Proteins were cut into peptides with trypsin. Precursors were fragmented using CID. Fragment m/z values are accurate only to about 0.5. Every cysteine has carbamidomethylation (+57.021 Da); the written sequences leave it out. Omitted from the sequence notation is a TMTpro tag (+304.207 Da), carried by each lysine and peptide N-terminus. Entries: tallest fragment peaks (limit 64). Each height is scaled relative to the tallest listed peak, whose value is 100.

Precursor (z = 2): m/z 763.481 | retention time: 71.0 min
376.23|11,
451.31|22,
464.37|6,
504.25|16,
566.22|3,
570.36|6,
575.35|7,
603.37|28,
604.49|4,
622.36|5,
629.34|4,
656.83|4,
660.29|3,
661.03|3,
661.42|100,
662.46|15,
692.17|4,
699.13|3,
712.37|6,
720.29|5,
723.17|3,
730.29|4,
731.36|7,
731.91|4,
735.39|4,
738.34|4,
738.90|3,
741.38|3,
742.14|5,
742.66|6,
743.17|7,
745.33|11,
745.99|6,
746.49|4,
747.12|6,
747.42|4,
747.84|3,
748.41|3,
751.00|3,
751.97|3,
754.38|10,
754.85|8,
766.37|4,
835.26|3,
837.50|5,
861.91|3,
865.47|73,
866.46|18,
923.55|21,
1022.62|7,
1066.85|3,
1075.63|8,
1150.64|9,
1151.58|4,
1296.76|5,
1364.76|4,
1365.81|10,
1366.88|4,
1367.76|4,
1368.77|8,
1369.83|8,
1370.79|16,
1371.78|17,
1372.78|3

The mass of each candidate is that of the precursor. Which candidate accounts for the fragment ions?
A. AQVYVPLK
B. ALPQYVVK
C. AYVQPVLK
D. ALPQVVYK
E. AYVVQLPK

Best fit: A
For the b and y ions, the match counts are 11 for A, 4 for B, 5 for C, 4 for D and 6 for E.

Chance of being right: 0.99
Peak assignments: 661.42: y3, 865.47: b5, 603.37: b3, 451.31: y1, 923.55: y5, 866.46: b5 13C, 504.25: b2, 662.46: y3 13C, 376.23: b1, 754.38: precursor-H2O++, 1150.64: y7, 1075.63: b7, 575.35: a3, 1022.62: y6, 837.50: a5, 766.37: b4, 1151.58: y7 13C, 604.49: b3 13C